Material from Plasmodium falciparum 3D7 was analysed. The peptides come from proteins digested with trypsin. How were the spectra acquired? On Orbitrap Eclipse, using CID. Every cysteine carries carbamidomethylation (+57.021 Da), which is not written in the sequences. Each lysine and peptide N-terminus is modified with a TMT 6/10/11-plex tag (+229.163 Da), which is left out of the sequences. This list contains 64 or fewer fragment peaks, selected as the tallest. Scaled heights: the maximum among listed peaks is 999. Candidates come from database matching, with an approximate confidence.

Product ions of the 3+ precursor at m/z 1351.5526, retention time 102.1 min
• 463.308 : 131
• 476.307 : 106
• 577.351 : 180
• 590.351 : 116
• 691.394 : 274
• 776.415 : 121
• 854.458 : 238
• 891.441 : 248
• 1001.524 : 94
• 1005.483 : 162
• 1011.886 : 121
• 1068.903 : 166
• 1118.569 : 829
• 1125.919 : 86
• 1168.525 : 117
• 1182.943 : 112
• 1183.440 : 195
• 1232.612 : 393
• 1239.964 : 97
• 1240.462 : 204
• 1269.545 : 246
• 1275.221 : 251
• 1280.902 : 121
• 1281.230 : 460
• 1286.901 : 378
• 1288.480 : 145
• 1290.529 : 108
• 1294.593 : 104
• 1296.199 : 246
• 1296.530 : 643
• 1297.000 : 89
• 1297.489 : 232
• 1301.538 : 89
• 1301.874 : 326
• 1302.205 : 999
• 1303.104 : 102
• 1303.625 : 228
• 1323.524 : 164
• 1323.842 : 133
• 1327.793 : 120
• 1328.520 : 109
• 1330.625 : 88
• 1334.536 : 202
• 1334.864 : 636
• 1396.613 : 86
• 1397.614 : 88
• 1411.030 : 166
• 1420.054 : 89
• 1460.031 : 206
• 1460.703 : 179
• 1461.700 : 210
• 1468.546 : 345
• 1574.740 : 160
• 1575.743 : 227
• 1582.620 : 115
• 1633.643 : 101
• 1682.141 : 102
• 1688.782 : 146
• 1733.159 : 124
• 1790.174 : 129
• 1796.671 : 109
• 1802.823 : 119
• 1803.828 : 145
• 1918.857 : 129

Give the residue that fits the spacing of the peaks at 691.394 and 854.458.
Gap: 163.064 | Match: tyrosine (Y) | Residue mass: 163.063

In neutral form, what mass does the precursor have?
4051.636 Da, where the mass equals 3 times (m/z − 1.00728).

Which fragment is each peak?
{"463.308": "y2 +SK", "577.351": "y3 +N", "691.394": "y4 +N", "854.458": "y5 +Y", "1001.524": "y6 +F", "1168.525": "y7 +S[Phospho]", "1396.613": "y9 +NN", "1125.919": "y16 2+", "1182.943": "y17 2+ +N", "1239.964": "y18 2+ +N", "1411.030": "y21 2+ +NNN", "476.307": "b2 +FV", "590.351": "b3 +N", "776.415": "b5 +GE", "891.441": "b6 +D", "1005.483": "b7 +N", "1118.569": "b8 +I", "1232.612": "b9 +N", "1460.703": "b11 +NN", "1574.740": "b12 +N", "1688.782": "b13 +N", "1802.823": "b14 +N", "1183.440": "y17 2+ iso1", "1240.462": "y18 2+ iso1", "1397.614": "y9 iso1", "1461.700": "b11 iso1", "1575.743": "b12 iso1", "1803.828": "b14 iso1"}

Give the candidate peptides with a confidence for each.
FVNGEDNINNNNNNDNNNDS[Phospho]DNNS[Phospho]FYNNSK (almost certain)

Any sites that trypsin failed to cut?
No.

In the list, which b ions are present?
b2, b3, b5, b6, b7, b8, b9, b11, b12, b13 and b14.

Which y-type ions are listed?
y2, y3, y4, y5, y6, y7, y9, y16, y17, y18 and y21.

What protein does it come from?
Condensin complex subunit 1, putative (PF3D7_1403100, C6S3H2), residues 1259 to 1288.